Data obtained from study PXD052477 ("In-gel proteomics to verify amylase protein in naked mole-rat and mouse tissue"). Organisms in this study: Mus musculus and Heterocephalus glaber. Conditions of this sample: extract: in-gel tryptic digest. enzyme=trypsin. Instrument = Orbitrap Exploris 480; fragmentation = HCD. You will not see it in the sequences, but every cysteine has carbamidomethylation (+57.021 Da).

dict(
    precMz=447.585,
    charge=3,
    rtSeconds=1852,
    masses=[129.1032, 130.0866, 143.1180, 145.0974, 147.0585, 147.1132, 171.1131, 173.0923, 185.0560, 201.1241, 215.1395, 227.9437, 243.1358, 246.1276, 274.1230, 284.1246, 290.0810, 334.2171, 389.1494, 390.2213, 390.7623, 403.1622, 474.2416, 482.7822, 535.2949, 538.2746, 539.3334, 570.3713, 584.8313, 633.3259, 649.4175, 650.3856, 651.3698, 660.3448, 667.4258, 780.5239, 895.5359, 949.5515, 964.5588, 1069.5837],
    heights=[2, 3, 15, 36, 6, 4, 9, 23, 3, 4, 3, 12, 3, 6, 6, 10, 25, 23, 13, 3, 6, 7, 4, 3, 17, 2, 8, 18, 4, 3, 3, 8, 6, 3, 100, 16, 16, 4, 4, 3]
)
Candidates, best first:
- TAICDIPPRGLK | very high
PTMs: only the fixed ones
Chemical formula: C58H101N17O17S
Calculated mass: 1339.7282 Da
Share of listed intensity explained: 65%
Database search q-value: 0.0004
Protein match: Tubulin beta chain-like (LOC101699451, A0AAX6QPG3)
Location: 154-165
Measured neutral mass: 1339.733 Da
Residues the ladder does not order: T1-A2, I3-C4, P8-L11
Assignments:
y1-H2O	129.1032
y1-NH3	130.0866
internal-GL-CO	143.1180
a2	145.0974
y1	147.1132
internal-GL	171.1131
b2	173.0923
internal-IC-CO	246.1276
internal-IC	274.1230
y6(2+)	334.2171
internal-ICD	389.1494
y10(3+)	390.2213
y7(2+)	390.7623
y5	570.3713
y10(2+)	584.8313
y6	667.4258
y8	895.5359